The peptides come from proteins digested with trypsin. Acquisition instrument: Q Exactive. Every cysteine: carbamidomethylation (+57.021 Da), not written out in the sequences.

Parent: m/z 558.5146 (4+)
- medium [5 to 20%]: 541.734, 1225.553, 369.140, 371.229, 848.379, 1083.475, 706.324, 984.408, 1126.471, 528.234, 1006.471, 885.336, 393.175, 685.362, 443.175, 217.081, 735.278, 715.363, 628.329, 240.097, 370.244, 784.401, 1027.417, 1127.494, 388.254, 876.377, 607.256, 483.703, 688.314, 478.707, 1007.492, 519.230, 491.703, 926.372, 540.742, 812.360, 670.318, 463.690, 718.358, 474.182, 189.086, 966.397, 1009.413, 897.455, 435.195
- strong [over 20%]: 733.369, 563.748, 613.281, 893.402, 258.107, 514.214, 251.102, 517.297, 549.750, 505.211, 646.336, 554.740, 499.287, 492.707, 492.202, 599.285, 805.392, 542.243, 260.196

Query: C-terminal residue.
Lysine (K).

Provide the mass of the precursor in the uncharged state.
Subtract 1.00728 from the m/z and multiply the result by 4: 2230.029 Da.

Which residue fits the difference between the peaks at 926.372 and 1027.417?
Here the gap is 101.045, a match for threonine (T) with its residue mass of 101.048.

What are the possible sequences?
{"AADYSGSHHTVVICSEEQLK": "99%"}

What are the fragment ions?
internal SE-28 189.086
internal SE 217.081
b3-18 240.097
internal YS 251.102
b3 258.107
y2 260.196
y3-18 370.244
y3-17 371.229
y3 388.254
b9(2+) 463.690
internal SEEQ 474.182
y4-18 499.287
b10-18(2+) 505.211
b10(2+) 514.214
y4 517.297
b11-18(2+) 554.740
b11(2+) 563.748
b12(2+) 613.281
y5-18 628.329
y5 646.336
y6-18 715.363
y6 733.369
y7-17 876.377
y7 893.402
b9 926.372
b10-18 1009.413
b10 1027.417
b12 1225.553